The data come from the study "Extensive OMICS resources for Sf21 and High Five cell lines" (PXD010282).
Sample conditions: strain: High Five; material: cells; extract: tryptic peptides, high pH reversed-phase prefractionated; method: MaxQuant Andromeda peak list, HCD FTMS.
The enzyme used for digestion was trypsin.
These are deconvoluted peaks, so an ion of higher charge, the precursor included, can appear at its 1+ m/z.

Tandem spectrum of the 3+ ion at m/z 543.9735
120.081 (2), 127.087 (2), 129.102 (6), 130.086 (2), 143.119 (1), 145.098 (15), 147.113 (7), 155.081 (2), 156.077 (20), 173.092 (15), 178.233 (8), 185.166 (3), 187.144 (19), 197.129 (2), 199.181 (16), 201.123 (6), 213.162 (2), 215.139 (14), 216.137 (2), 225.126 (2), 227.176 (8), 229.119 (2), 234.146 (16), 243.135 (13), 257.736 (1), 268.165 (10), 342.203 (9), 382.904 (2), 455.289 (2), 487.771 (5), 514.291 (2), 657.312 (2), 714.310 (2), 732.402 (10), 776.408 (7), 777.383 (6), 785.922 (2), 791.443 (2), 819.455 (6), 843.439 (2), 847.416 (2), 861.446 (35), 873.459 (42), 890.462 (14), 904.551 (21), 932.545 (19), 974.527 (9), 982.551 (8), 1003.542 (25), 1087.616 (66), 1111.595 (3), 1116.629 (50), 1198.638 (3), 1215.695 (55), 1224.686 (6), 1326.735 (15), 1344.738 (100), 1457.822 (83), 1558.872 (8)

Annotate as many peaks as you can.
147.113 (y1 +K), 234.146 (y2 +S), 777.383 (y6), 890.462 (y7 +L), 1003.542 (y8 +L), 1116.629 (y9 +I), 1215.695 (y10 +V), 1344.738 (y11 +E), 1457.822 (y12 +L), 1558.872 (y13 +T), 173.092 (b2 +AT), 514.291 (b5 +LEV), 129.102 (y1-H2O), 130.086 (y1-NH3), 216.137 (y2-H2O), 1326.735 (y11-H2O), 155.081 (b2-H2O), 268.165 (b3-H2O), 145.098 (a2), 185.166 (VI-CO internal), 187.144 (TL-CO internal), 197.129 (TL-H2O internal), 199.181 (IL-CO internal), 201.123 (EV-CO internal), 213.162 (VI internal), 215.139 (TL internal), 227.176 (IL internal), 229.119 (EV internal), 243.135 (LE internal), 342.203 (LEV internal), 455.289 (LEVI internal)

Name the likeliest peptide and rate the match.
- ATLEVILLREEESK (0.99)

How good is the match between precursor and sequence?
The expected m/z is 543.9734, making the error +0.1 ppm.

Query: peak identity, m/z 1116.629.
Ion y9 is the peak at m/z 1116.629: the last 9 residues (ILLREEESK), charge 1+.

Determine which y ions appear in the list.
y1, y2, y6, y7, y8, y9, y10, y11, y12 and y13.

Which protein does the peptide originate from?
SFRICE_011249 (SFRICE_011249, A0A2H1VV92, Spodoptera frugiperda), residues 202 to 215; the same sequence is also encoded elsewhere (other genes: 2).